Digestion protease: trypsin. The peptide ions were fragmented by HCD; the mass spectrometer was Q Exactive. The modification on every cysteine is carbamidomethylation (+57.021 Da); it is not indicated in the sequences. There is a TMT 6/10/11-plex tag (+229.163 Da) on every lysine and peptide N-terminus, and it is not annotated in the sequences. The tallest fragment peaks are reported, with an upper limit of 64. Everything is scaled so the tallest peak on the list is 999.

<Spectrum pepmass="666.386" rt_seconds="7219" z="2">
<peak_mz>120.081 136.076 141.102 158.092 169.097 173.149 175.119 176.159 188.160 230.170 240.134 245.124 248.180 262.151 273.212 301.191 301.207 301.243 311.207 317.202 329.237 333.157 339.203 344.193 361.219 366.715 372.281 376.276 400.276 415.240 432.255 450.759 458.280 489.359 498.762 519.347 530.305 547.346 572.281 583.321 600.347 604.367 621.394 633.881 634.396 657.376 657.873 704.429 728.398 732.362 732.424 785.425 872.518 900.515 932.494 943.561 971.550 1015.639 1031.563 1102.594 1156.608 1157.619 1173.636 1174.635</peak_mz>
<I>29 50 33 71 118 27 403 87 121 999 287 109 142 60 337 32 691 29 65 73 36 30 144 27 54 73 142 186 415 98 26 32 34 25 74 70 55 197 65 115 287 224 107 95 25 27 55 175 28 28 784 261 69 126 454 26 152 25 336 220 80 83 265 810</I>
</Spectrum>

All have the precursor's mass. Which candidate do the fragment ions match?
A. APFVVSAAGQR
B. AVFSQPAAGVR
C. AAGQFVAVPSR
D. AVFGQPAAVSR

Result: D, AVFGQPAAVSR. Number of matched b and y ions: 3 for A, 7 for B, 5 for C and 16 for D.

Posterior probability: 0.99
Marked peaks: 230.170 [whole tag] | 732.424 [b5] | 301.207 [b1] | 932.494 [y9] | 400.276 [b2] | 175.119 [y1] | 273.212 [a1] | 1031.563 [y10] | 240.134 [PAA internal] | 600.347 [y6] | 785.425 [y8] | 604.367 [b4] | 547.346 [b3] | 704.429 [a5] | 971.550 [b8] | 339.203 [PAAV internal] | 372.281 [a2] | 900.515 [b7] | 169.097 [PA internal] | 583.321 [y6-NH3] | 245.124 [y2-NH3] | 158.092 [y1-NH3] | 519.347 [a3] | 872.518 [a7] | 262.151 [y2] | 657.873 [parent-NH3++] | 361.219 [y3] | 141.102 [PA-CO internal] | 333.157 [FGQ internal] | 120.081 [imm F] | 728.398 [y7] | 657.376 [parent-H2O++] | 344.193 [y3-NH3] | 943.561 [a8] | 432.255 [y4]